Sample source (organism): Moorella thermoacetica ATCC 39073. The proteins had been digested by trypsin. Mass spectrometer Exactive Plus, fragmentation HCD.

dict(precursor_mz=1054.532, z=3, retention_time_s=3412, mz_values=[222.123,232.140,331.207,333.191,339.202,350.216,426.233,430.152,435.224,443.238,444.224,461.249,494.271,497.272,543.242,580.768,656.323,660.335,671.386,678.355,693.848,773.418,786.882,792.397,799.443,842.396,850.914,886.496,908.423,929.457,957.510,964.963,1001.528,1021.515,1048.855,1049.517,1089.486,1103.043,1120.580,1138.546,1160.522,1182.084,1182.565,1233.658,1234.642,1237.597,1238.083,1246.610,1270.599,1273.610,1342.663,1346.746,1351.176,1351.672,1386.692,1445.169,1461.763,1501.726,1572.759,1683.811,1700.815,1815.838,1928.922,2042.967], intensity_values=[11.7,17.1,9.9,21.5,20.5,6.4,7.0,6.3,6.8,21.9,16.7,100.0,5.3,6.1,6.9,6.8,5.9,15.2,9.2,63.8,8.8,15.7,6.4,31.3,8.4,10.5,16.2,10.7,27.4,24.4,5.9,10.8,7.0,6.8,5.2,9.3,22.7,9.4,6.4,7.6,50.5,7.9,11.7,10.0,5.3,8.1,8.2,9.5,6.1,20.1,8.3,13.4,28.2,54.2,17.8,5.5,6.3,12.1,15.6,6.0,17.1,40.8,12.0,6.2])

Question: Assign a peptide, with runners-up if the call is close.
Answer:
1. FGKQPIQSAYLIDQADLIAC(cam)HNPSYVGR, 0.99

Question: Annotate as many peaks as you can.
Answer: b4-H2O++ (222.123) | y2 (232.140) | y3 (331.207) | b3 (333.191) | internal QPI (339.202) | internal PIQS (426.233) | internal DQAD (430.152) | b8-NH3++ (435.224) | b4-H2O (443.238) | b4-NH3 (444.224) | b4 (461.249) | y4 (494.271) | internal PIQSA (497.272) | y10++ (580.768) | internal PIQSAY (660.335) | b6 (671.386) | y6 (678.355) | y12++ (693.848) | y14++ (786.882) | y7 (792.397) | b7 (799.443) | y15-NH3++ (842.396) | y15++ (850.914) | y16++ (908.423) | y8 (929.457) | b9 (957.510) | y17++ (964.963) | b18++ (1001.528) | y18++ (1021.515) | parent-NH3+++ (1048.855) | y9 (1089.486) | y19++ (1103.043) | b10 (1120.580) | y20++ (1138.546) | y10 (1160.522) | y21++ (1182.084) | b11 (1233.658) | y22-NH3++ (1237.597) | y11 (1273.610) | y24-NH3++ (1342.663) | b12 (1346.746) | y24++ (1351.176) | y24++ isotope (1351.672) | y12 (1386.692) | b13 (1461.763) | y13 (1501.726) | y14 (1572.759) | y15 (1700.815) | y16 (1815.838) | y17 (1928.922)

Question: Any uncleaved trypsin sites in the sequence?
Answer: The peptide has 1, after K3.

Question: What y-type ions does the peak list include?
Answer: y2, y3, y4, y6, y7, y8, y9, y10, y11, y12, y13, y14, y15, y16, y17, y18, y19, y20, y21 and y24.